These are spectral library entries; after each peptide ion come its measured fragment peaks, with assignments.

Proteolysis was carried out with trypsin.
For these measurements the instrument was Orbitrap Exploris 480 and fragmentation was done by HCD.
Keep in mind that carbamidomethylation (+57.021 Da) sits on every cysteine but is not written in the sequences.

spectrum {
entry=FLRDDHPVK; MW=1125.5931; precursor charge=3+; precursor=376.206
# mz | Abundance | ion
110.07 | 100 | Imm-H
112.09 | 7 | Imm-R-NH3
120.07 | 9 | 
120.08 | 98 | Imm-F
124.04 | 11 | 
129.10 | 77 | y1-H2O
130.09 | 32 | y1-NH3
136.08 | 37 | 
143.12 | 7 | 
147.11 | 60 | y1
156.08 | 7 | 
157.13 | 6 | 
166.06 | 6 | 
167.09 | 6 | 
169.13 | 35 | 
171.08 | 9 | 
172.12 | 14 | y3++
173.13 | 9 | 
175.12 | 50 | 
180.10 | 10 | 
183.11 | 9 | 
183.15 | 14 | 
197.13 | 17 | 
199.18 | 9 | 
201.12 | 14 | 
204.13 | 11 | 
215.14 | 8 | 
223.11 | 6 | 
233.17 | 6 | a2
235.12 | 9 | 
246.18 | 13 | y2
251.15 | 6 | 
255.15 | 6 | 
272.17 | 7 | 
288.20 | 9 | 
320.13 | 24 | 
334.25 | 8 | 
343.23 | 24 | y3
370.70 | 9 | 
378.69 | 59 | 
383.69 | 8 | b6-H2O++
392.69 | 11 | b6++
414.21 | 6 | 
419.24 | 9 | 
435.24 | 6 | 
447.23 | 10 | 
449.73 | 12 | 
470.31 | 8 | 
490.27 | 9 | y8++
500.25 | 7 | internal LRDD
502.20 | 10 | 
521.23 | 12 | 
532.29 | 13 | b4
543.21 | 9 | 
546.30 | 10 | 
547.34 | 16 | 
575.33 | 7 | 
587.31 | 10 | 
604.26 | 7 | 
636.28 | 6 | 
637.30 | 14 | 
647.31 | 37 | b5
656.29 | 10 | 
784.37 | 26 | b6
}
Confidence in the match: 99%

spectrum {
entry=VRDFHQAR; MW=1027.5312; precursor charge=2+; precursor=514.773
# mz | Abundance | ion
110.07 | 81 | Imm-H
112.09 | 21 | Imm-R-NH3
113.07 | 19 | 
115.09 | 20 | 
129.10 | 53 | 
130.09 | 16 | 
147.11 | 29 | 
157.11 | 11 | y1-H2O
158.09 | 20 | y1-NH3
175.12 | 99 | y1
186.12 | 10 | 
213.09 | 9 | 
225.10 | 15 | 
225.17 | 12 | 
239.15 | 50 | b2-NH3
246.16 | 16 | y2
253.09 | 17 | 
256.18 | 20 | b2
274.19 | 16 | 
275.62 | 19 | 
314.17 | 18 | 
332.16 | 23 | 
336.68 | 19 | 
354.18 | 13 | b3-NH3
359.19 | 23 | 
368.19 | 12 | 
371.20 | 46 | b3
373.68 | 10 | 
374.22 | 23 | y3
378.20 | 15 | 
385.22 | 20 | 
386.20 | 30 | 
392.20 | 47 | b6++
403.23 | 17 | 
405.68 | 18 | 
407.21 | 19 | 
427.72 | 22 | b7++
456.73 | 26 | y7-NH3++
465.24 | 17 | y7++
467.27 | 9 | 
482.73 | 9 | 
484.76 | 15 | 
497.27 | 18 | 
497.75 | 19 | 
505.77 | 15 | precursor-H2O++
506.26 | 100 | precursor-NH3++
511.27 | 33 | y4
518.27 | 9 | b4
532.23 | 9 | 
550.24 | 13 | 
610.33 | 17 | 
627.34 | 12 | a5
640.35 | 9 | 
655.33 | 58 | b5
658.34 | 62 | y5
668.35 | 47 | 
773.37 | 88 | y6
783.39 | 23 | b6
826.43 | 33 | a7
854.43 | 31 | b7
871.45 | 21 | 
872.44 | 27 | 
880.42 | 16 | 
912.44 | 23 | y7-NH3
}
Confidence in the match: 99%

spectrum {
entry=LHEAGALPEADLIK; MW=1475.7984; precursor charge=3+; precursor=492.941
# mz | Abundance | ion
110.07 | 38 | Imm-H
120.08 | 30 | 
129.10 | 44 | y1-H2O
130.09 | 22 | y1-NH3
136.08 | 20 | 
143.12 | 9 | 
145.10 | 23 | 
147.11 | 41 | y1
159.11 | 16 | 
166.06 | 7 | 
173.09 | 14 | 
173.13 | 7 | 
175.12 | 43 | 
183.15 | 32 | internal LP-CO
187.11 | 9 | 
199.11 | 16 | internal PE-CO
199.18 | 16 | internal LI-CO
201.12 | 9 | 
211.14 | 8 | internal LP
223.16 | 11 | a2
227.10 | 18 | internal PE
227.18 | 9 | internal LI
233.17 | 7 | 
235.11 | 19 | 
249.12 | 7 | 
251.15 | 38 | b2
260.20 | 15 | y2
267.11 | 14 | internal HE
288.20 | 9 | 
298.14 | 9 | internal PEA
300.16 | 7 | internal ADL
316.11 | 7 | internal EAD
362.18 | 16 | b3-H2O
373.28 | 10 | y3
380.19 | 28 | b3
393.22 | 67 | y7++
413.17 | 35 | internal PEAD
460.25 | 9 | 
466.20 | 14 | 
474.27 | 14 | 
475.27 | 46 | 
489.22 | 14 | 
498.26 | 18 | 
508.25 | 20 | b5
526.25 | 33 | internal PEADL
543.29 | 8 | 
551.29 | 31 | a6
559.34 | 22 | y5
561.28 | 8 | b6-H2O
573.36 | 9 | 
578.77 | 7 | 
579.29 | 100 | b6
606.31 | 8 | 
608.29 | 9 | 
639.34 | 9 | internal PEADLI
686.45 | 9 | 
688.39 | 29 | y6
692.37 | 14 | b7
707.36 | 11 | 
756.41 | 7 | 
773.43 | 11 | 
785.44 | 69 | y7
815.49 | 18 | 
886.51 | 15 | 
}
Confidence in the match: 99%

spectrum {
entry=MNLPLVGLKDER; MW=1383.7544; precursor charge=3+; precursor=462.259
# mz | Abundance | ion
110.07 | 26 | 
120.08 | 80 | 
129.10 | 53 | 
130.06 | 16 | 
130.09 | 16 | 
132.10 | 12 | 
136.08 | 25 | 
143.12 | 14 | 
147.11 | 22 | 
159.09 | 11 | 
166.06 | 7 | 
173.13 | 13 | 
175.12 | 37 | y1
183.11 | 15 | 
183.15 | 55 | internal LP-CO
185.16 | 21 | internal LV-CO
187.14 | 9 | 
197.13 | 12 | 
199.18 | 9 | 
200.14 | 45 | internal NL-CO
201.07 | 27 | 
201.12 | 26 | 
207.11 | 10 | 
211.14 | 56 | internal LP
213.16 | 12 | internal LV
215.14 | 16 | 
228.14 | 10 | internal NL
229.06 | 19 | b2-NH3
229.12 | 9 | 
233.16 | 11 | 
235.11 | 14 | 
246.09 | 66 | b2
249.10 | 10 | 
251.10 | 14 | 
251.15 | 11 | 
274.12 | 9 | 
304.16 | 100 | y2
308.16 | 10 | 
310.21 | 10 | internal PLV
314.15 | 8 | 
319.11 | 9 | 
330.18 | 8 | 
359.20 | 9 | y6++
408.73 | 29 | y7++
419.19 | 10 | y3
445.14 | 13 | 
465.28 | 18 | y8++
513.80 | 85 | y9++
547.28 | 17 | y4
566.37 | 7 | 
570.34 | 12 | y10++
593.35 | 10 | 
598.27 | 7 | 
618.85 | 9 | y11-NH3++
646.40 | 9 | 
660.37 | 11 | y5
664.38 | 8 | 
680.34 | 13 | 
711.37 | 9 | 
717.39 | 97 | y6
723.44 | 14 | 
816.46 | 76 | y7
929.54 | 32 | y8
1026.59 | 48 | y9
}
Confidence in the match: 99%

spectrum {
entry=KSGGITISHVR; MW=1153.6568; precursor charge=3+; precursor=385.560
# mz | Abundance | ion
110.07 | 16 | Imm-H
112.09 | 2 | Imm-R-NH3
120.08 | 11 | 
129.10 | 34 | 
130.09 | 3 | 
136.08 | 3 | 
143.12 | 11 | internal GI-CO
145.06 | 5 | internal SG
147.11 | 2 | 
158.09 | 3 | y1-NH3
171.11 | 4 | internal GI
175.12 | 25 | y1
187.14 | 11 | internal IT-CO
199.11 | 2 | b2-NH3
202.08 | 14 | internal SGG
206.13 | 12 | y3++
208.14 | 3 | 
215.14 | 4 | internal IT
222.12 | 3 | 
225.10 | 10 | internal SH
228.13 | 2 | internal GGI
249.64 | 13 | y4++
263.65 | 3 | b6-H2O++
274.19 | 16 | y2
287.17 | 12 | 
306.18 | 5 | y5++
311.17 | 3 | 
313.15 | 4 | b4-NH3
315.17 | 4 | internal SGGI
324.17 | 4 | internal SHV
329.18 | 4 | internal GGIT
330.18 | 5 | b4
356.71 | 8 | y6++
379.88 | 3 | precursor-NH3+++
394.22 | 3 | y3-NH3
398.20 | 6 | 
398.24 | 3 | 
411.25 | 26 | y3
415.27 | 6 | a5
416.21 | 4 | 
425.25 | 2 | b5-H2O
426.23 | 5 | b5-NH3
441.76 | 4 | y8++
443.26 | 16 | b5
461.27 | 3 | y9-H2O++
470.27 | 3 | y9++
480.27 | 3 | y4-H2O
481.25 | 7 | y4-NH3
498.28 | 100 | y4
504.78 | 3 | y10-H2O++
509.27 | 7 | 
513.79 | 3 | y10++
514.29 | 3 | y10++ isotope
516.31 | 5 | a6
519.25 | 2 | 
526.30 | 13 | b6-H2O
527.29 | 3 | 
544.31 | 14 | b6
611.36 | 39 | y5
657.39 | 3 | b7
694.40 | 4 | y6-H2O
695.39 | 4 | y6-NH3
712.41 | 60 | y6
882.52 | 3 | y8
}
Confidence in the match: 99%